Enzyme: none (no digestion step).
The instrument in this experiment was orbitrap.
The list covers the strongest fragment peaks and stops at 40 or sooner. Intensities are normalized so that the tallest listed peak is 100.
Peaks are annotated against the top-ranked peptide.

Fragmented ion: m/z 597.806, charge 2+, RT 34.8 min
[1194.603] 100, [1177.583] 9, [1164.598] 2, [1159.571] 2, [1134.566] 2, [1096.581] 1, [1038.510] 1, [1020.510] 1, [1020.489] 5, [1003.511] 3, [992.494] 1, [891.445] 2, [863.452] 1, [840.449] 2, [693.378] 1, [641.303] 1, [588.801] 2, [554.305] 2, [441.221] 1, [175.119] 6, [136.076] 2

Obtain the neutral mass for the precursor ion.
Mass (neutral) 1193.597 Da, computed as (m/z − 1.00728) × 2.

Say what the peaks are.
175.12 y(1) +R | 441.22 y(3) +HE | 554.31 y(4) +I | 641.30 b(5) | 891.45 b(7) +IH | 1020.49 b(8) +E | 693.38 y(5)-NH3 | 840.45 y(6)-NH3 | 1003.51 y(7)-NH3 | 863.45 a(7) | 992.49 a(8) | 588.80 parent-H2O^2 | 1194.60 parent | 136.08 Imm-Y

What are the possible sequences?
SSYFRIHER - firm

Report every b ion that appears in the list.
b5, b7 and b8.

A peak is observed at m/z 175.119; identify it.
The peak at m/z 175.119 belongs to y(1), i.e. the last residue (R), charge 1+.

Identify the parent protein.
Putative zinc finger protein 833 (ZNF833P, Q6ZTB9), residues 106 to 114 (not unique: other genes encoding it, 2).